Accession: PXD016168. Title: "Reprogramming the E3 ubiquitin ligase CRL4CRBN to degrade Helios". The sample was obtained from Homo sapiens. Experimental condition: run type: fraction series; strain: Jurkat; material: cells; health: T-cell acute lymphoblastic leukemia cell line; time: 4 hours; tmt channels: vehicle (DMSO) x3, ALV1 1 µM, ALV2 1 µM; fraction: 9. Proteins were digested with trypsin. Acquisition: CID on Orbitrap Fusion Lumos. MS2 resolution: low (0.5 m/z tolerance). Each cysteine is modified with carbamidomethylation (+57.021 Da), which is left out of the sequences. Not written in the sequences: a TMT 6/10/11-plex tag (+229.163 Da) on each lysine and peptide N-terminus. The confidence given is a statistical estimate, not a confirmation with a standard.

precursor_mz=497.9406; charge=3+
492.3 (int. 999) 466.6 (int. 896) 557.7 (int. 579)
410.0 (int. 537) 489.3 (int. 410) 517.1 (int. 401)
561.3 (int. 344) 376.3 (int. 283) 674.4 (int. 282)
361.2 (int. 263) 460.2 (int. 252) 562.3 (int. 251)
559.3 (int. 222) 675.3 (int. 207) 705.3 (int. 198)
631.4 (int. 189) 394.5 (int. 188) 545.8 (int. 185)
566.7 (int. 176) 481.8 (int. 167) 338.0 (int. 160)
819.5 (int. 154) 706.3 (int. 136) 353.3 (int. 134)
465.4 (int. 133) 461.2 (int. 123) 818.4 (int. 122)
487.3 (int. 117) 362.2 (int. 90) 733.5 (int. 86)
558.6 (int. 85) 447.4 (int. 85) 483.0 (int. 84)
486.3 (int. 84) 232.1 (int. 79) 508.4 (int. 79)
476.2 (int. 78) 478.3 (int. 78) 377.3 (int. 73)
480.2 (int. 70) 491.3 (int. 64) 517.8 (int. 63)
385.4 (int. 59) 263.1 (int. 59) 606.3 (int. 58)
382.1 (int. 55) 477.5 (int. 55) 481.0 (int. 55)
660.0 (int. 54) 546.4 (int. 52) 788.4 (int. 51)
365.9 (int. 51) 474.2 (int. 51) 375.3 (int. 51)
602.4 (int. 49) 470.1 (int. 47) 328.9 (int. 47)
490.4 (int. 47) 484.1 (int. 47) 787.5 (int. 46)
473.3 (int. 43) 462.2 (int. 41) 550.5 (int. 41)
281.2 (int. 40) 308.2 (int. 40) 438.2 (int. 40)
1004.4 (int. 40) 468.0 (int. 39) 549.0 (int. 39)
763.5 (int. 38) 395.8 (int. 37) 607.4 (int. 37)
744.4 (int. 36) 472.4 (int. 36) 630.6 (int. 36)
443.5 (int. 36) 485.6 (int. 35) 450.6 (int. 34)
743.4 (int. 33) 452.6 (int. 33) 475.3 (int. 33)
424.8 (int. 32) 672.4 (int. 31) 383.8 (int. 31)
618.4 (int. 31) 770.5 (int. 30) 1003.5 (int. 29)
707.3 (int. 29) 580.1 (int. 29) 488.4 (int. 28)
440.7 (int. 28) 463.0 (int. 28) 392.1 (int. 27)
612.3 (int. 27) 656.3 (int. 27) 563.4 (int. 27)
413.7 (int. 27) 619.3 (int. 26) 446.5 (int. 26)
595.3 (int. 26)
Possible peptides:
1) DTCVILTVEGR (99%)
Calculated mass: 1490.7966 Da; Bond coverage: 7 of 10; Source protein: Probable ATP-dependent RNA helicase DHX35 (DHX35, Q9H5Z1); Organism: Homo sapiens; Order not fixed by the main ion series: D1-C3, G10-R11
Ion assignments: y(2) 232.1, y(6)++ 338.0, y(3) 361.2, y(3) iso1 362.2, y(7)++ 394.5, b(5)++ 410.0, y(4) 460.2, b(6)++ 466.6, p-H2O+++ 492.3, b(7)++ 517.1, y(5) 561.3, b(8)++ 566.7, b(3) 606.3, y(6) 674.4, b(4) 705.3, y(7) 787.5, b(5) 818.4